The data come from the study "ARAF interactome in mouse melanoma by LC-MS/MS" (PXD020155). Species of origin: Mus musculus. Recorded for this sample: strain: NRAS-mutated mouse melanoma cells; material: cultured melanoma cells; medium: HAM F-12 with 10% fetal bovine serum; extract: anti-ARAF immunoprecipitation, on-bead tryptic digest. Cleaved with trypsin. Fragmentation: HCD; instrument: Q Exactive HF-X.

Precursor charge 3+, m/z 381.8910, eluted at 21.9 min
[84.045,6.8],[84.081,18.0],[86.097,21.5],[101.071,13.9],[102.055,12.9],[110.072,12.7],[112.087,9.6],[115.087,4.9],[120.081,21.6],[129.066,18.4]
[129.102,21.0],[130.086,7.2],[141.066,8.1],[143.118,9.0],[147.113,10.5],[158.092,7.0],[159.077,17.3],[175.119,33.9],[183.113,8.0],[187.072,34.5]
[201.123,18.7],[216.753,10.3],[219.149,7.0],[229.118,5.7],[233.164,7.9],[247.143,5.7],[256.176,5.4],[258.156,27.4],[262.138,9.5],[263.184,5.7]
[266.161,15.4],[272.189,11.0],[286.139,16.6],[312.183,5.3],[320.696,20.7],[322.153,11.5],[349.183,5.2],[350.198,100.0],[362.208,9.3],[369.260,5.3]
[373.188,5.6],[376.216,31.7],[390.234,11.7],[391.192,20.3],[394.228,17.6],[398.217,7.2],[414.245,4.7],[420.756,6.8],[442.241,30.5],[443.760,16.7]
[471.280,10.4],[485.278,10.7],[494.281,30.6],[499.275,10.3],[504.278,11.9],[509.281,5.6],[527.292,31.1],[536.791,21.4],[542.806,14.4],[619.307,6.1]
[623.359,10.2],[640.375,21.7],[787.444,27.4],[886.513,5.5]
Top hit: RVLRDISER - almost certain, 99%
Modified residues: none; Formula: C47H86N18O15; Calculated mass: 1142.6520 Da; Precursor error: -0.7 ppm; Share of listed intensity explained: 29%; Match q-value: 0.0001; Protein's organism: Mus musculus; Observed mass: 1142.651 Da
Peak labels: 175.119 y1 +R; 391.192 y3 +SE; 504.278 y4 +I; 619.307 y5 +D; 494.281 y8++ +VLR; 256.176 b2 +RV; 369.260 b3 +L; 263.184 b4++ +R; 320.696 b5++ +D; 420.756 b7++ +IS; 485.278 b8++ +E; 158.092 y1-NH3; 120.081 b2-NH3++; 623.359 b5-NH3; 312.183 b5-NH3++; 376.216 prec-NH3+++; 84.045 immonium E-H2O; 86.097 immonium L/I; 102.055 immonium E; 112.087 immonium R-NH3